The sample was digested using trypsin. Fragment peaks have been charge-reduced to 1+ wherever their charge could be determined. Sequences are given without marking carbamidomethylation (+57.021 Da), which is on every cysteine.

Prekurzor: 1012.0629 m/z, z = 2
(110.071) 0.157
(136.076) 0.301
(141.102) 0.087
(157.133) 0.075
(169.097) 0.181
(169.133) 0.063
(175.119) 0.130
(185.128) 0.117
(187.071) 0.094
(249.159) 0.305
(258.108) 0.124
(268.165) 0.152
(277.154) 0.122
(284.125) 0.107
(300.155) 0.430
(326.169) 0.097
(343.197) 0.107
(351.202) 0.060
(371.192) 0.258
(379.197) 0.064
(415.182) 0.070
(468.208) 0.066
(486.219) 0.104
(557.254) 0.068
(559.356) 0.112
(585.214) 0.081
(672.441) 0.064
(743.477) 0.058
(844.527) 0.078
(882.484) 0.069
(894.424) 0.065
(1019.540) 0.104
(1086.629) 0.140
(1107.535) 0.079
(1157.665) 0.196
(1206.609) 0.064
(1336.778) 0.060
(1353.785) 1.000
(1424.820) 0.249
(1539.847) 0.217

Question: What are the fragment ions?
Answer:
y1: 175.119
y5: 559.356
y6: 672.441
y7: 743.477
y8: 844.527
y10: 1086.629
y11: 1157.665
y13: 1353.785
y14: 1424.820
y15: 1539.847
b2: 185.128
b3: 300.155
b4: 371.192
a2: 157.133
a4: 343.197
internal AP-CO: 141.102
internal AP: 169.097
internal AD: 187.071
internal ADA: 258.108
internal APV: 268.165
internal DAP: 284.125
internal DALD: 415.182

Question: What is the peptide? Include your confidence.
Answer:
1) LADALDAPVANQTALGTLLR (99%)

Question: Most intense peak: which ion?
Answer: That's y13 at m/z 1353.785, in other words the last 13 residues (PVANQTALGTLLR), charge 1+.